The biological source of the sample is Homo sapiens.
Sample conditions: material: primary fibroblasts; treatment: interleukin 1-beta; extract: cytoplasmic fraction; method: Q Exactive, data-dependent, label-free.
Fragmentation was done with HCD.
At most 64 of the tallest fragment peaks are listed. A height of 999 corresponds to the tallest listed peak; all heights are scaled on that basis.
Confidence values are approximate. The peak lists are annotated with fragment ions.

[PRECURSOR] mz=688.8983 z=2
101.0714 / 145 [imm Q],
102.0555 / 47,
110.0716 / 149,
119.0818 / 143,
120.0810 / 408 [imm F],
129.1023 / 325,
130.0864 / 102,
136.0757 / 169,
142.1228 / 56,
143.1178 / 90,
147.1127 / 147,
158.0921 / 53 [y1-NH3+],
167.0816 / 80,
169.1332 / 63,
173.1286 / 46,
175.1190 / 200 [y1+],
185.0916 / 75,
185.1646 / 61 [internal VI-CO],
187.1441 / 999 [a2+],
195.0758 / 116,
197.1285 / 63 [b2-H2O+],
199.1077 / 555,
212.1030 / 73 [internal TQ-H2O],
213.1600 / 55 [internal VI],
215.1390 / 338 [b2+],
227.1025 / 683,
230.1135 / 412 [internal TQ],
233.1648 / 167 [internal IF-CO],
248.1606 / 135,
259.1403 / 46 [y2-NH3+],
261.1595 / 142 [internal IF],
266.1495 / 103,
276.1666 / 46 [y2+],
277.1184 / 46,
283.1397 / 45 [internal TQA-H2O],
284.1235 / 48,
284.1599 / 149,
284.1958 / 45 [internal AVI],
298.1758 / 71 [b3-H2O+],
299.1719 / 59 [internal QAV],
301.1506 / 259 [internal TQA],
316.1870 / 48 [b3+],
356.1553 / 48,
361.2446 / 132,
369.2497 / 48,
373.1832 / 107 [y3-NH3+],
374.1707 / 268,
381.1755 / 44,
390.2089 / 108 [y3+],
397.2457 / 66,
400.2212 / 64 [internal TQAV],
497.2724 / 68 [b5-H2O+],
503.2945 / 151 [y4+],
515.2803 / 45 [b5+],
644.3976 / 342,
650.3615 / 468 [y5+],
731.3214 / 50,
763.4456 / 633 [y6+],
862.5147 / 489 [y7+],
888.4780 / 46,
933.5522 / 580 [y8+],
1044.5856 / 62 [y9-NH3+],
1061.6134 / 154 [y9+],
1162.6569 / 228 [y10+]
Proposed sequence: TITQAVIFINTR
How sure: 70%
Close rivals: TITQAVIFLNTR, probability 30%